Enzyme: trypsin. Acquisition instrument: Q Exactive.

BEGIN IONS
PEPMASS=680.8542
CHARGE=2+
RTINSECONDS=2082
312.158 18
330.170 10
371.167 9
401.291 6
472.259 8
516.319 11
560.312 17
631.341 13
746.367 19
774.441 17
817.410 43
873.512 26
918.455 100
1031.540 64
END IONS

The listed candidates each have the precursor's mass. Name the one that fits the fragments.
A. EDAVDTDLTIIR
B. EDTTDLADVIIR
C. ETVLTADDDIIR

Chosen: C (ETVLTADDDIIR).

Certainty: 99%
Ions assigned: b3-H2O (312.158) | b3 (330.170) | y3 (401.291) | y4 (516.319) | y5 (631.341) | y6 (746.367) | y7 (817.410) | y8 (918.455) | y9 (1031.540)